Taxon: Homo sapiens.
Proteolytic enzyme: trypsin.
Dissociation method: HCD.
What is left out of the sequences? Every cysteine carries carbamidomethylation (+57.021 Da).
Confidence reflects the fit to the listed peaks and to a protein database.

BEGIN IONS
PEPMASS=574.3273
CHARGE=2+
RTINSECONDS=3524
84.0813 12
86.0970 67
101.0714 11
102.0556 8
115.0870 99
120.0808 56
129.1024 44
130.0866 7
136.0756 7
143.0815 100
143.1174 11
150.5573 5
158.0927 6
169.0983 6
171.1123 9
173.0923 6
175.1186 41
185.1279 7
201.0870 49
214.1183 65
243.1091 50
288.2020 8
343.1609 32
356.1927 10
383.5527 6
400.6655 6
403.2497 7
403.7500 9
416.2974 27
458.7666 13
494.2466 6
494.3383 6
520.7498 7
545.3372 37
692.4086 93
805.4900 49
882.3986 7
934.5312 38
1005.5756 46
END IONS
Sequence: (carb)-VAELFEKLR
Probability correct: 99%
Elemental formula: C52H86N14O15
Matched intensity: 80%
Protein match: Sorting nexin-5 (SNX5, Q9Y5X3)
Location: 269-277
Organism: Homo sapiens
Precursor neutral mass: 1146.640 Da
Peak labels:
- 84.0813: imm. K-NH3
- 86.0970: imm. L/I
- 102.0556: imm. E
- 115.0870: a1
- 120.0808: imm. F
- 143.0815: b1
- 158.0927: y1-NH3
- 173.0923: int. AE-CO
- 175.1186: y1
- 201.0870: int. AE
- 214.1183: b2
- 288.2020: y2
- 343.1609: b3
- 403.2497: y6++
- 416.2974: y3
- 458.7666: y7-H2O++
- 545.3372: y4
- 692.4086: y5
- 805.4900: y6
- 934.5312: y7
- 1005.5756: y8